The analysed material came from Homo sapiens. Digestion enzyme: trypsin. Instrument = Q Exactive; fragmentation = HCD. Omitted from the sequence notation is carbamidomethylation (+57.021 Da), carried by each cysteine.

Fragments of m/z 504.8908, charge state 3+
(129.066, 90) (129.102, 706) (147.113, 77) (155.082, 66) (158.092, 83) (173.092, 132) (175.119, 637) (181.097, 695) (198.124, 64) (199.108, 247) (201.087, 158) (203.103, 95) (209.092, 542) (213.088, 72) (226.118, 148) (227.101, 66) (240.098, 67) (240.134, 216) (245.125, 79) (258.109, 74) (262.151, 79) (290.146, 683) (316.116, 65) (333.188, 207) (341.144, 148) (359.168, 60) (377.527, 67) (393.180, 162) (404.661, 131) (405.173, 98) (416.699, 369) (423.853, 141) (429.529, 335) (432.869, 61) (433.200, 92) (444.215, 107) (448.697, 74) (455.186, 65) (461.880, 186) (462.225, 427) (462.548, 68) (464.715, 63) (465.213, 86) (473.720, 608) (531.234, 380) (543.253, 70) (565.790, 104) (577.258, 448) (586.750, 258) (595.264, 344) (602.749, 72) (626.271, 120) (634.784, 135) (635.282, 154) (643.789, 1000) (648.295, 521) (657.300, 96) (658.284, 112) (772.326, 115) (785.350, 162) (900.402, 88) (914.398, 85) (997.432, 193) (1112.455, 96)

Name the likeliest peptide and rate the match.
* EPPQDNPSSRDDR [probable]

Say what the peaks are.
158.09	y1-NH3
175.12	y1
198.12	internal PQ-CO
199.11	a2
209.09	b2-H2O
226.12	internal PQ
227.10	b2
290.15	y2
341.14	internal PQD
359.17	y6-H2O++
405.17	y3
416.70	y7++
429.53	y11+++
455.19	internal PQDN
461.88	y12+++
464.72	y8-H2O++
473.72	y8++
531.23	y9++
543.25	internal PSSRD
586.75	y10-NH3++
595.26	y10++
634.78	y11-H2O++
635.28	y11-NH3++
643.79	y11++